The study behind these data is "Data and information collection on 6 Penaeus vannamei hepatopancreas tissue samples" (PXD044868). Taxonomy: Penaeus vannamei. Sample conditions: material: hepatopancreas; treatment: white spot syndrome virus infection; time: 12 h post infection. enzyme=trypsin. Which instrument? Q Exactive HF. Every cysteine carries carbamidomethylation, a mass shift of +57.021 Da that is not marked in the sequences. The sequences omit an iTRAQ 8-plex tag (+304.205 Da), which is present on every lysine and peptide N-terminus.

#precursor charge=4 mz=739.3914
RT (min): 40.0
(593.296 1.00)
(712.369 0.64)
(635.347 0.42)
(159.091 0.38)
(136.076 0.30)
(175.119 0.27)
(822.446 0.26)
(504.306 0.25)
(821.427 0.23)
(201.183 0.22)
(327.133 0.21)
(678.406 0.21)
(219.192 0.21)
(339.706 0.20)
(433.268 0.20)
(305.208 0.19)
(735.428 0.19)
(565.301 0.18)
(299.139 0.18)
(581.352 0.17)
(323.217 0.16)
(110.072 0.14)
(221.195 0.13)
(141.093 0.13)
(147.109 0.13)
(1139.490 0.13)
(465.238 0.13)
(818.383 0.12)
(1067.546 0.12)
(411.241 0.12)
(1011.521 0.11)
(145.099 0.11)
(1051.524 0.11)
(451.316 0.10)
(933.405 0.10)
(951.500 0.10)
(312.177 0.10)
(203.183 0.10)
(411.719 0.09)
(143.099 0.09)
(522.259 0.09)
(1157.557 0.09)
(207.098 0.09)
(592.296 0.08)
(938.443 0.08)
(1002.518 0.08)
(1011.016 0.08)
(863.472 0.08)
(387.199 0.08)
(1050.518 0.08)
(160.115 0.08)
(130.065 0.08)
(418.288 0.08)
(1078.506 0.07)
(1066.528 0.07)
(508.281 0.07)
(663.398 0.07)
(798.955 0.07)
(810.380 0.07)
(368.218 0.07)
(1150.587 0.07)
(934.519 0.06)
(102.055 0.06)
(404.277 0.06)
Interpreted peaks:
175.119	y(1)
312.177	y(2)
411.241	y(3)
581.352	y(5)
678.406	y(6)
339.706	y(6)++
735.428	y(7)
368.218	y(7)++
822.446	y(8)
951.500	y(9)
1066.528	y(10)
1011.016	y(15)++
1067.546	y(16)++
433.268	b(1)
504.306	b(2)
635.347	b(3)
821.427	b(4)
934.519	b(5)
798.955	b(8)++
863.472	b(9)++
1002.518	b(11)++
663.398	int(TKE)
102.055	E immonium
110.072	H immonium
136.076	Y immonium
159.091	W immonium
1011.521	y(15)++ isotope
Ranking:
1. QAMWITKEEYDESGPGIVHR | 0.99
Mods: only the fixed ones; Monoisotopic mass: 2953.5218 Da; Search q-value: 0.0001